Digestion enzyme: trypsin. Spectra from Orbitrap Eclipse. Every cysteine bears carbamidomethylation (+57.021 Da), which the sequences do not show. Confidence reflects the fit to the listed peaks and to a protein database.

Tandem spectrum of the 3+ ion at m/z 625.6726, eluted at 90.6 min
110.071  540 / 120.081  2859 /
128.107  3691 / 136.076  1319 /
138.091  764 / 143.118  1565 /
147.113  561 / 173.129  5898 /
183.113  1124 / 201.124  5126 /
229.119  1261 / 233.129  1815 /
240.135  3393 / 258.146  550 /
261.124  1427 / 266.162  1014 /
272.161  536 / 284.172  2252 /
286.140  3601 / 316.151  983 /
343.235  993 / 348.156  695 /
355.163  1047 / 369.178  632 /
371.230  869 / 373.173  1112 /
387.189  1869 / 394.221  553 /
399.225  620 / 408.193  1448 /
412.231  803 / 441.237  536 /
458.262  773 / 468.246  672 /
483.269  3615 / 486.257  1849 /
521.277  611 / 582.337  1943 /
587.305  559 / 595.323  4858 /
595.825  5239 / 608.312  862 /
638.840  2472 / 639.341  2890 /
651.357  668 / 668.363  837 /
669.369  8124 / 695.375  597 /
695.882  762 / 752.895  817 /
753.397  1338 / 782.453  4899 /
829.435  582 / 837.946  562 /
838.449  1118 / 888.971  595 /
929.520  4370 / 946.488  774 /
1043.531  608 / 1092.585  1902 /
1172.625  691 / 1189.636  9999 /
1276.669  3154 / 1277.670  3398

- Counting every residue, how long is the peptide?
  Residue count: 17.

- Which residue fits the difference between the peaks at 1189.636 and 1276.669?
  gap=87.033; residue=serine (S); residue mass=87.032

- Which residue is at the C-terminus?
  K, that is, lysine.

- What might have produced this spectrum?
  VTGLDLSPYFLSVAQHK (0.99)

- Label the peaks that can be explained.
  - 1189.64: y10+
- 669.37: y6+
- 173.13: a2+
- 595.83: y10++ 13C
- 201.12: b2+
- 782.45: y7+
- 595.32: y10++
- 929.52: y8+
- 483.27: y4+
- 286.14: int(GLD)
- 1277.67: y11+ 13C
- 240.14: b3-H2O+
- 1276.67: y11+
- 639.34: y11++ 13C
- 120.08: F immonium
- 638.84: y11++
- 284.17: y2+
- 582.34: y5+
- 1092.59: y9+
- 387.19: int(TGLD)
- 486.26: b5+
- 233.13: int(PY-CO)
- 408.19: int(PYF)
- 261.12: int(PY)
- 753.40: y13++ 13C
- 136.08: Y immonium
- 229.12: int(LD)
- 183.11: b2-H2O+
- 838.45: y15++ 13C
- 266.16: y2-H2O+
- 343.24: a4+
- 316.15: int(DLS)
- 371.23: b4+
- 608.31: int(PYFLS)
- 668.36: b7-H2O+
- 752.90: y13++
- 412.23: y3+
- 946.49: b9+
- 458.26: a5+
- 695.88: y12++ 13C
- 348.16: int(SPY)
- 468.25: b5-H2O+
- 651.36: y6-H2O+
- 399.23: int(GLDL)
- 521.28: int(PYFL)
- 695.38: y12++
- 829.44: y15-NH3++
- 837.95: y15++
- 147.11: y1+
- 394.22: y3-H2O+
- 258.15: b3+
- 110.07: H immonium
- 272.16: int(TGL)